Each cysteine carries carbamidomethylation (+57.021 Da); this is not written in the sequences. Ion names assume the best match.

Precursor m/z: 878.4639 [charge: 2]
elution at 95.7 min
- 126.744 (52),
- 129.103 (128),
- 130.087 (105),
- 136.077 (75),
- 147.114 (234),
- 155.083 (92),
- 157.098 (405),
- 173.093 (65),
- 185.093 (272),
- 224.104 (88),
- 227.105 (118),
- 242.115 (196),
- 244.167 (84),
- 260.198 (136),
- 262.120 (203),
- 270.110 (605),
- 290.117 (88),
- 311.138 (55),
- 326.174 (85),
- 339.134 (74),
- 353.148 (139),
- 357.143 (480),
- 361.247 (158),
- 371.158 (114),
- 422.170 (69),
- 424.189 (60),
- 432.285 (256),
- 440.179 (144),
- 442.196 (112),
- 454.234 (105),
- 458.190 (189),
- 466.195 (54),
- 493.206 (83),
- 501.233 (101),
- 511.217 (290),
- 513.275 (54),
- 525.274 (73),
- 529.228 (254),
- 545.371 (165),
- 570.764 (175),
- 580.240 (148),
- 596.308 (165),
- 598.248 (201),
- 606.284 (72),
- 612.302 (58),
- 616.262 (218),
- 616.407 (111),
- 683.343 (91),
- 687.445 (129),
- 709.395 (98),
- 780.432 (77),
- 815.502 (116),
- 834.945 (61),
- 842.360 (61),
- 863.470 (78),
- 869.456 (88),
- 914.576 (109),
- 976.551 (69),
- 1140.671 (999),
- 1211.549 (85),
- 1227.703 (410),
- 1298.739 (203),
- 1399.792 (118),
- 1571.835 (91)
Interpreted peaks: 129.103 (y1-H2O); 130.087 (y1-NH3); 147.114 (y1); 155.083 (internal-PG); 157.098 (a2); 173.093 (internal-TA); 185.093 (b2); 224.104 (b3-H2O); 227.105 (internal-PE); 242.115 (b3); 260.198 (y2); 270.110 (internal-PGD); 326.174 (internal-PEV); 339.134 (b4-H2O); 357.143 (b4); 361.247 (y3); 371.158 (internal-PGDT); 432.285 (y4); 440.179 (b5-H2O); 442.196 (internal-PGDTA); 454.234 (internal-PEVQ); 458.190 (b5); 501.233 (a6); 511.217 (b6-H2O); 525.274 (internal-PEVQA); 529.228 (b6); 545.371 (y5); 596.308 (internal-PEVQAA); 598.248 (b7-H2O); 616.262 (b7); 616.407 (y6); 687.445 (y7); 815.502 (y8); 834.945 (y17²⁺); 842.360 (b9); 869.456 (precursor-H2O²⁺); 914.576 (y9); 1140.671 (y11); 1227.703 (y12); 1298.739 (y13); 1399.792 (y14); 1571.835 (y16)
Top candidate: SPGDTASPEVQAAIATIK - 0.99
Mods: none
Elemental formula: C75H126N20O28
Theoretical neutral mass: 1754.9050 Da
Matched intensity: 81%
Bonds covered: 16 of 17
Source protein: Mitochondrial 37S ribosomal protein MRPS28 (CAALFM_CR01370CA, A0A1D8PRY0)
Position in protein: 185-202
Taxon: Candida albicans
Stretches of unproven order: P8-E9

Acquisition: Sample origin: Candida albicans. Proteins were cut into peptides with trypsin. The instrument was LTQ Orbitrap Elite, and the fragmentation method was HCD.